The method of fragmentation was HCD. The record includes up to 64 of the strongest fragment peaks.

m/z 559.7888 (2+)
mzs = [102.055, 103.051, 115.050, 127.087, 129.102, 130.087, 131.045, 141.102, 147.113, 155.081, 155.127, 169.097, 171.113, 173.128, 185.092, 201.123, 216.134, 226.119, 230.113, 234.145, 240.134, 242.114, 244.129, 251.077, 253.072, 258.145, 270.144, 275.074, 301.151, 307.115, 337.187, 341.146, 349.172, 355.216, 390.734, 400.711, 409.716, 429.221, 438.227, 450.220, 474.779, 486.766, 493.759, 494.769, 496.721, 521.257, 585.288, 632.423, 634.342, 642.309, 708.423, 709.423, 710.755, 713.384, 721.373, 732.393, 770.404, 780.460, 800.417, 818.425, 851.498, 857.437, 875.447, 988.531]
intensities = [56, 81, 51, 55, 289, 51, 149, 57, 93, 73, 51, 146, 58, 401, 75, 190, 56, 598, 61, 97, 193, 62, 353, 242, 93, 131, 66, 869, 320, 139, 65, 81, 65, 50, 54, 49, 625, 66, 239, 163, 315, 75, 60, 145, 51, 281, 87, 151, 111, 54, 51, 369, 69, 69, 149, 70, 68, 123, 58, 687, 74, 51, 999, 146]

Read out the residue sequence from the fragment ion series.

With a charge of 2+, the precursor at m/z 559.7888 amounts to 1117.563 Da as a neutral molecule.

From the C-terminus, the y series, with water plus one proton (19.018) as its origin:
y2 234.145: +215.127 = a mass that would fit K + S
y3 349.172: +115.027 = D
y4 450.220: +101.048 = T
y5 521.257: +71.037 = A
y6 634.342: +113.085 = L/I
y7 721.373: +87.031 = S
y8 818.425: +97.052 = P
y9 875.447: +57.022 = G
y10 988.531: +113.084 = L/I
The gap from the last y ion to the whole peptide (MH+) is 130.04, which corresponds to S with the terminal +43.01

The b series goes from the N-terminus, and its starting value is a proton (1.007):
b1 131.045: +130.038 = S with the terminal +43.01
b2 244.129: +113.084 = L/I
b3 301.151: +57.022 = G
b(n) 770.404: +469.253 = a gap of unknown composition
The whole peptide (MH+ - H2O) lies 330.16 above the last b ion, matching a gap of unknown composition

The steps fix (+43.01)-SLGPSLATD{215.127}, where a mass stands for residues that they leave open. Each L may be isoleucine.

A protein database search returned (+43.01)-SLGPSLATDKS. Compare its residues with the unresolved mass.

KS weighs 215.127, for the gap of 215.127.
The peptide's calculated mass is 1117.562 Da.

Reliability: 99%
Peak labels: y2 = 234.15 | y3 = 349.17 | y4 = 450.22 | y5 = 521.26 | y6 = 634.34 | y7 = 721.37 | y8 = 818.43 | y8^2+ = 409.72 | y9 = 875.45 | y9^2+ = 438.23 | y10 = 988.53 | y10^2+ = 494.77 | b1 = 131.05 | b2 = 244.13 | b3 = 301.15 | b8 = 770.40 | y8-H2O = 800.42 | y8-H2O^2+ = 400.71 | y9-H2O = 857.44 | y9-H2O^2+ = 429.22 | b2-H2O = 226.12 | a1 = 103.05 | a2 = 216.13 | GP-CO internal = 127.09 | GP internal = 155.08 | LG internal = 171.11 | SL-CO internal = 173.13 | PS internal = 185.09 | SL internal = 201.12 | GPS internal = 242.11 | PSLATD internal = 585.29